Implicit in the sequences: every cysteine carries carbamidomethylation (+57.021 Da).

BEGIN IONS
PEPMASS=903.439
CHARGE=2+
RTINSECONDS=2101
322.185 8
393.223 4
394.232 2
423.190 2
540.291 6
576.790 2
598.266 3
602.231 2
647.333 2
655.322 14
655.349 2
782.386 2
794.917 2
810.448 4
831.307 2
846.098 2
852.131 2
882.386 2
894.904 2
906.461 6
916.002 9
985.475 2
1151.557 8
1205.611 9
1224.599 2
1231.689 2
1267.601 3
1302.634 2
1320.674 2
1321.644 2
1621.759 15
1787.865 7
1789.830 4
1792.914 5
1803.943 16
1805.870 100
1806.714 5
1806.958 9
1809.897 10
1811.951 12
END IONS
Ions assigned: 322.185 -> b3, 393.223 -> b4, 540.291 -> b5, 655.322 -> b6, 810.448 -> y7, 1151.557 -> y10, 1621.759 -> y14, 1805.870 -> parent
Sequences that fit:
#1 ALHAFDPEDAHGWAIR, 90%
Modifications: none
Backbone bonds with an ion: 6 of 15
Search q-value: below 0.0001
Organism: Caulobacter vibrioides
Measured neutral mass: 1804.863 Da
Order not shown by the fragments: A1-L2, P7-D9, A10-R16

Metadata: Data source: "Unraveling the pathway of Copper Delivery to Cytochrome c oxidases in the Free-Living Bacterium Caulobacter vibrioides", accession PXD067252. The sample under study is from Caulobacter vibrioides NA1000. Recorded for this sample: strain: NA1000; material: whole cells. The sample was digested using trypsin. The instrument in this experiment was timsTOF Pro.